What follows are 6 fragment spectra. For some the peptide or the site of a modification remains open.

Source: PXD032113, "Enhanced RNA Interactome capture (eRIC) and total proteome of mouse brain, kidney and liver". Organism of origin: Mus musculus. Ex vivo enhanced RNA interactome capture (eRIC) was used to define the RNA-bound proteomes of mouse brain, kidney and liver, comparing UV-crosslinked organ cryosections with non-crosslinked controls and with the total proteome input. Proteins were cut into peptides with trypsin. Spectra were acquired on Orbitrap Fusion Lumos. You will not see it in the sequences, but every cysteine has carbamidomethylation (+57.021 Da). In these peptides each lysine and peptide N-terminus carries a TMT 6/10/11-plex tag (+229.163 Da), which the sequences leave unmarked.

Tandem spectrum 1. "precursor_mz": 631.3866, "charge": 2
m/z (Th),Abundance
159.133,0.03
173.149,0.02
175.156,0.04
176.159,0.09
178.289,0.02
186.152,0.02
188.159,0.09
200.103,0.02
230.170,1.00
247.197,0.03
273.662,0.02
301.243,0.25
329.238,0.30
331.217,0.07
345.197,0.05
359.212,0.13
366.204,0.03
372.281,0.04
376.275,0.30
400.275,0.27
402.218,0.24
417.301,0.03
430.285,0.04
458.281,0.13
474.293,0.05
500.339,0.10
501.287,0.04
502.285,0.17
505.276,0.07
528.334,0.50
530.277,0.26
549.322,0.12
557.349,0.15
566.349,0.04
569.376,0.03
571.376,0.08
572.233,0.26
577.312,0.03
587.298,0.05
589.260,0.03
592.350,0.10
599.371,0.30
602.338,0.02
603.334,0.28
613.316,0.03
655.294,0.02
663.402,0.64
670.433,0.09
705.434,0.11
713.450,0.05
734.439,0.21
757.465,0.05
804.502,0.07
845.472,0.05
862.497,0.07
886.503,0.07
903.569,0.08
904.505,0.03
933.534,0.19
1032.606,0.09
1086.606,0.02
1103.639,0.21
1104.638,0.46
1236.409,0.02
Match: VAQAPW(kyn)K (confidence 0.90)
Peak labels:
  376.275 y1
  566.349 y2
  663.402 y3
  734.439 y4
  862.497 y5
  933.534 y6
  329.238 b1
  400.275 b2
  528.334 b3
  599.371 b4
  886.503 b6
  549.322 y2-NH3
  359.212 y4-NH3^2+
  845.472 y5-NH3
  301.243 a1
  372.281 a2
  500.339 a3
  571.376 a4
  200.103 AQ internal
  230.170 whole tag

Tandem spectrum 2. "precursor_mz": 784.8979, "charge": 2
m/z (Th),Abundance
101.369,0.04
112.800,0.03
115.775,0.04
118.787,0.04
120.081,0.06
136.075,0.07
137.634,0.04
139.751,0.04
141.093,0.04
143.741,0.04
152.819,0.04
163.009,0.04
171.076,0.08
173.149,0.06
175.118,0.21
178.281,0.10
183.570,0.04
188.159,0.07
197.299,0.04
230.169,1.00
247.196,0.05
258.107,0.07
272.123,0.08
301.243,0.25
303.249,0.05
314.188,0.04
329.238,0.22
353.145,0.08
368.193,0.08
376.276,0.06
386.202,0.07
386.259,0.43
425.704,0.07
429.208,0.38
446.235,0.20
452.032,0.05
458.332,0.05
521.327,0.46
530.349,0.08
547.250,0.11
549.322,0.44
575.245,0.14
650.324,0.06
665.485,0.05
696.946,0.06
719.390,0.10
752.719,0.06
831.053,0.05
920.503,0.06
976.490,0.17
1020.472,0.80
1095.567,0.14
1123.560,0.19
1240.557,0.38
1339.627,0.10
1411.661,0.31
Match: VGYP(ox)GP(ox)SGFP(ox)GTR (confidence 0.75); anything else (confidence 0.25)
Peak labels:
  175.118 y1
  446.235 y4
  650.324 y6
  425.704 y8^2+
  1020.472 y10
  1240.557 y12
  329.238 b1
  386.259 b2
  549.322 b3
  719.390 b5
  976.490 b8
  1123.560 b9
  429.208 y4-NH3
  301.243 a1
  521.327 a3
  1095.567 a9
  171.076 P(ox)G internal
  258.107 GP(ox)S internal
  272.123 P(ox)GT internal
  575.245 P(ox)GP(ox)SGF internal
  120.081 immonium F
  136.075 immonium Y
  230.169 whole tag

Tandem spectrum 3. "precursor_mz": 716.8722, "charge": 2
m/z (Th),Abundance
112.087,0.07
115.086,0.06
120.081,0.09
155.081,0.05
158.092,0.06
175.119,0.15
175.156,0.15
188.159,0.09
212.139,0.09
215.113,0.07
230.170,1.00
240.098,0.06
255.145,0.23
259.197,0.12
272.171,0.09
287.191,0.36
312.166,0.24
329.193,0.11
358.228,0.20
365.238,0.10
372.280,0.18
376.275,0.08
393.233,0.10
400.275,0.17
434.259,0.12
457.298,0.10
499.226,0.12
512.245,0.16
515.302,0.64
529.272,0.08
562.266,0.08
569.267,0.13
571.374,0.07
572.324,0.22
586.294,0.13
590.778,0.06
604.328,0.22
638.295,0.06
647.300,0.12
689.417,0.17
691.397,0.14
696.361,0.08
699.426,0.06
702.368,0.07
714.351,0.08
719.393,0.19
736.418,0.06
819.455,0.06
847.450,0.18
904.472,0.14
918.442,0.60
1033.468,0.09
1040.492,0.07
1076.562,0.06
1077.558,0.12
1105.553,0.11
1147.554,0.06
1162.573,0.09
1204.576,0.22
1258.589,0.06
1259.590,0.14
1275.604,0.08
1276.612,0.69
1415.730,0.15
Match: GLDGFQGP(ox)SGPR (confidence 0.75); anything else (confidence 0.25)
Peak labels:
  175.119 y1
  272.171 y2
  329.193 y3
  529.272 y5
  586.294 y6
  714.351 y7
  918.442 y9
  1033.468 y10
  287.191 b1
  400.275 b2
  515.302 b3
  572.324 b4
  719.393 b5
  847.450 b6
  904.472 b7
  158.092 y1-NH3
  255.145 y2-NH3
  312.166 y3-NH3
  512.245 y5-NH3
  569.267 y6-NH3
  259.197 a1
  372.280 a2
  691.397 a5
  819.455 a6
  155.081 GP internal
  112.087 immonium R-NH3
  120.081 immonium F
  230.170 whole tag

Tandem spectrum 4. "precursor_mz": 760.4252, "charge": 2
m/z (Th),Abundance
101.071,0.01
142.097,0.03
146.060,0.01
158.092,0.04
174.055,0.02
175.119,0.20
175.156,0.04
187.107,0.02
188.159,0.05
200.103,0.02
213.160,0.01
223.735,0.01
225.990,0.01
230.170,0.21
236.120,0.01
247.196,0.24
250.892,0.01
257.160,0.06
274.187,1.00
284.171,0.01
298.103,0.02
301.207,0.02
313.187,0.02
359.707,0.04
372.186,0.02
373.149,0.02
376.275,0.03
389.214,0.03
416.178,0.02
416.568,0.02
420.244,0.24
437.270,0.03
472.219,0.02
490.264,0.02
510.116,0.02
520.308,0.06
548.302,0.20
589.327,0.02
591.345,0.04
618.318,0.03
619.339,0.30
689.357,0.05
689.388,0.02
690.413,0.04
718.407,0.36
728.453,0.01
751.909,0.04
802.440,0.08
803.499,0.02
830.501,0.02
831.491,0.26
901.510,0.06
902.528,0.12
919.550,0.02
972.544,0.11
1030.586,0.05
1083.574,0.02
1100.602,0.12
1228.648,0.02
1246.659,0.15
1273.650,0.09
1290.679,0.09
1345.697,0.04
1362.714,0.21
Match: W(kyn)QAVLAQTDVR (confidence 0.90)
Peak labels:
  175.119 y1
  274.187 y2
  389.214 y3
  490.264 y4
  618.318 y5
  689.357 y6
  802.440 y7
  901.510 y8
  972.544 y9
  1100.602 y10
  420.244 b1
  548.302 b2
  619.339 b3
  718.407 b4
  831.491 b5
  902.528 b6
  1030.586 b7
  1246.659 b9
  158.092 y1-NH3
  257.160 y2-NH3
  372.186 y3-NH3
  1083.574 y10-NH3
  1228.648 b9-H2O
  520.308 a2
  591.345 a3
  690.413 a4
  803.499 a5
  751.909 precursor-NH3^2+
  200.103 QA internal
  213.160 VL internal
  313.187 LAQ internal
  416.178 AQTD internal
  101.071 immonium Q
  230.170 whole tag

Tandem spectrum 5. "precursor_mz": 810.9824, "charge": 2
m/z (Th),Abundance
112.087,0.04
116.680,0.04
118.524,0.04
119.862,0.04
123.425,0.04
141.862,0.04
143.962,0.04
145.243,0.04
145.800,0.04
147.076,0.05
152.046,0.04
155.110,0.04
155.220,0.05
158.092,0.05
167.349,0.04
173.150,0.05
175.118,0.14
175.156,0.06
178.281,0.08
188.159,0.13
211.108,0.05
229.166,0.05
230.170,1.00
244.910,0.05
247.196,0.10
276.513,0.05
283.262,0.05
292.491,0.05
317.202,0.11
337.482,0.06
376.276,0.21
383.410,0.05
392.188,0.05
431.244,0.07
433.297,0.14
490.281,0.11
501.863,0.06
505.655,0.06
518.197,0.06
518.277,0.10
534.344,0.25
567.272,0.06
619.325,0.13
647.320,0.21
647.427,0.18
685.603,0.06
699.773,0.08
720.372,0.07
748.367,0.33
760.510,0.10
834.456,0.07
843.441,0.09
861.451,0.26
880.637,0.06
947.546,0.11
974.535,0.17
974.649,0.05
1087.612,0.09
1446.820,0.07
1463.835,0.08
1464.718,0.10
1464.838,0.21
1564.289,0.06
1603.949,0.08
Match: SNSETIIITGK (confidence 0.99)
Peak labels:
  376.276 y1
  433.297 y2
  534.344 y3
  647.427 y4
  760.510 y5
  974.649 y7
  317.202 b1
  431.244 b2
  518.277 b3
  647.320 b4
  748.367 b5
  861.451 b6
  974.535 b7
  1087.612 b8
  843.441 b6-H2O
  490.281 a3
  619.325 a4
  720.372 a5
  230.170 whole tag

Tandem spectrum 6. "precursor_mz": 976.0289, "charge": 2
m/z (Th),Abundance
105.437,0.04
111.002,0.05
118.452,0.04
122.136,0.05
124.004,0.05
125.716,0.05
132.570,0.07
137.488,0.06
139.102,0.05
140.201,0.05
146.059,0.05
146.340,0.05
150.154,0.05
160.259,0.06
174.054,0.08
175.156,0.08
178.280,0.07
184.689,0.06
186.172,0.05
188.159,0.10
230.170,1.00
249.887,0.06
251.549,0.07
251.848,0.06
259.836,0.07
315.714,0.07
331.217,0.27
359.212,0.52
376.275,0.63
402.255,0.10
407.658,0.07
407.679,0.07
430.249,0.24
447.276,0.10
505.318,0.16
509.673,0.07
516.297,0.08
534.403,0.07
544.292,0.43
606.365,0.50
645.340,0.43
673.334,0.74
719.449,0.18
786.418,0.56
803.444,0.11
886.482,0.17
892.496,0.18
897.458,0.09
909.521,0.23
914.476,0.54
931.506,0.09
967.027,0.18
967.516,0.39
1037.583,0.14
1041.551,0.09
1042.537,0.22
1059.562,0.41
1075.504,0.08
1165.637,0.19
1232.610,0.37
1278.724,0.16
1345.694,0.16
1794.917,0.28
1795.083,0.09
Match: EANELQQW(kyn)ITEK (confidence 0.90)
Peak labels:
  376.275 y1
  505.318 y2
  606.365 y3
  719.449 y4
  909.521 y5
  1037.583 y6
  1165.637 y7
  1278.724 y8
  359.212 b1
  430.249 b2
  544.292 b3
  673.334 b4
  786.418 b5
  914.476 b6
  1042.537 b7
  1232.610 b8
  1345.694 b9
  892.496 y5-NH3
  897.458 b6-NH3
  331.217 a1
  402.255 a2
  516.297 a3
  645.340 a4
  886.482 a6
  967.027 precursor-H2O^2+
  967.516 precursor-NH3^2+
  230.170 whole tag